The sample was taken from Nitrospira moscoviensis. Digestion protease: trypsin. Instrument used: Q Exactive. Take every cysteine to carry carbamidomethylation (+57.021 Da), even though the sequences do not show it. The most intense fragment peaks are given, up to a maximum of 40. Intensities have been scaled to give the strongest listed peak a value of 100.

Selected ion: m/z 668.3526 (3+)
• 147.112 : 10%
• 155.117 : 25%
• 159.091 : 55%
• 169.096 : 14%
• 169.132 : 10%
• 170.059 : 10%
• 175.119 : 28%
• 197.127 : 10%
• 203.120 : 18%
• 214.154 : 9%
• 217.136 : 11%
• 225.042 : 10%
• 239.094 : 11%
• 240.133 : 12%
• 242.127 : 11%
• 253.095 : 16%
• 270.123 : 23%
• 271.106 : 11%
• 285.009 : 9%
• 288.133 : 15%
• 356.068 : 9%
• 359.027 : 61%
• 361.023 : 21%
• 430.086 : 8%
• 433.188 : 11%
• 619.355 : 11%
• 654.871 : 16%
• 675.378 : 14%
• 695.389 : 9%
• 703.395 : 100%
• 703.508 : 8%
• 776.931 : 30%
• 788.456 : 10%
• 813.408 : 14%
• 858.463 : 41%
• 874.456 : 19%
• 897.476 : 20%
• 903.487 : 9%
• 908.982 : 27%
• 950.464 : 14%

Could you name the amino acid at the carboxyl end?
R = arginine.

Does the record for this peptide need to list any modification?
No modifications to list.

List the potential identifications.
WTYFPAALRPEQPLASR, 99%

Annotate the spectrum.
175.119 [y1+], 897.476 [y8+], 619.355 [y11++], 654.871 [y12++], 703.395 [y13++], 776.931 [y14++], 858.463 [y15++], 908.982 [y16++], 288.133 [b2+], 270.123 [b2-H2O+], 433.188 [b3-H2O+], 169.096 [int. PA], 240.133 [int. PAA], 159.091 [imm(W)]

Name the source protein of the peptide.
Lipoprotein (NITMOv2_0999, A0A0K2G8Z2), residues 135 to 151.

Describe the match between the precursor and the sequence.
The expected m/z is 668.3548, making the error -3.2 ppm.